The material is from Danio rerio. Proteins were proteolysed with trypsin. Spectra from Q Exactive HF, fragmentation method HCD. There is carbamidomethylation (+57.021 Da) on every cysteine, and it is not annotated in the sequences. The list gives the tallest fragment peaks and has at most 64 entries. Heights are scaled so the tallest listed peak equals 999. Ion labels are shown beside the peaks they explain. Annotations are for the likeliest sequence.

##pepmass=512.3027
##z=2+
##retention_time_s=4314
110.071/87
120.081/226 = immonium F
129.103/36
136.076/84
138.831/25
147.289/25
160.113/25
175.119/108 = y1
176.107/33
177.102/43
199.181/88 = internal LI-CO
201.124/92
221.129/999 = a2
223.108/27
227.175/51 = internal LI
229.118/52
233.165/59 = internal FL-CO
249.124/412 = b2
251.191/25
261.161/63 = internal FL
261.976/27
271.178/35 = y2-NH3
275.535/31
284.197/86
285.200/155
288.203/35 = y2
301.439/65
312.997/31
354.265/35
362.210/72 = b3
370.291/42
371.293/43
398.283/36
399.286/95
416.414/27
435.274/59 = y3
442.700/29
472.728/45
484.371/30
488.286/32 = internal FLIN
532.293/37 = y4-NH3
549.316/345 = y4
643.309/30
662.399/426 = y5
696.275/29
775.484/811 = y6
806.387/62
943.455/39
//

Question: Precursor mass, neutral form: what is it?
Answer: 1022.591 Da, obtained as 2 × (m/z − 1.00728).

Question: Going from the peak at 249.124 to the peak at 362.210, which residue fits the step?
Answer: They sit 113.086 apart, and that matches leucine or isoleucine (L/I) (residue mass 113.084).

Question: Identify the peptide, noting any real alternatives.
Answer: TFLINFIR
Reliability: 99%

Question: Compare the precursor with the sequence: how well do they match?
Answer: Calc. m/z 512.3029, error -0.4 ppm.